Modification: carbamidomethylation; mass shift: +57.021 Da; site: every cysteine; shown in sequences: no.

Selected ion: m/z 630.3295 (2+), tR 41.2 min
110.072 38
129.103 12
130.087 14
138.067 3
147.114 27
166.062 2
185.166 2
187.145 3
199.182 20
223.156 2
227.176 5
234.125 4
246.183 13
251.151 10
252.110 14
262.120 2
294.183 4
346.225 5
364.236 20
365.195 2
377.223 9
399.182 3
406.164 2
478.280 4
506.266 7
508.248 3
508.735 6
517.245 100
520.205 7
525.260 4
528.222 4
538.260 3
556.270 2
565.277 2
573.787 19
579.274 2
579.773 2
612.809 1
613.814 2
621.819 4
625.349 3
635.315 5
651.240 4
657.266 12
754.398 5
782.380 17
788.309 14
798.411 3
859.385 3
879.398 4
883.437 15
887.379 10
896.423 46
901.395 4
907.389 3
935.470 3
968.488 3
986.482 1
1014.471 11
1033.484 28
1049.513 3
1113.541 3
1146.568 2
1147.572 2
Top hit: ILHNFEEMVK, probability 0.99
Modified residues: none; Precursor error: +5.1 ppm; Explained intensity: 84%; Backbone bonds with an ion: 9 of 9; Source protein: Kelch-like protein 10 (KLHL10, Q6JEL2); Order not shown by the fragments: none
Matched peaks: {"y1": 147.114, "y2": 246.183, "y3": 377.223, "y4": 506.266, "y5": 635.315, "y6": 782.380, "y7": 896.423, "y8": 1033.484, "y8++": 517.245, "y9": 1146.568, "y9++": 573.787, "b2": 227.176, "b3": 364.236, "b4": 478.280, "b5": 625.349, "b6": 754.398, "b7": 883.437, "b8": 1014.471, "b9": 1113.541, "y1-H2O": 129.103, "y1-NH3": 130.087, "y7-NH3": 879.398, "y8-NH3++": 508.735, "y9-NH3++": 565.277, "b3-H2O": 346.225, "a2": 199.182, "a8": 986.482, "precursor-NH3++": 621.819, "internal-LH-CO": 223.156, "internal-NF-CO": 234.125, "internal-LH": 251.151, "internal-HN": 252.110, "internal-NF": 262.120, "internal-LHN": 365.195, "internal-HNF": 399.182, "internal-FEE": 406.164, "internal-NFEE": 520.205, "internal-HNFE": 528.222, "imm H": 110.072, "y9 M+1": 1147.572}

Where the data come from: Derived from Homo sapiens. Spectra were acquired by HCD fragmentation.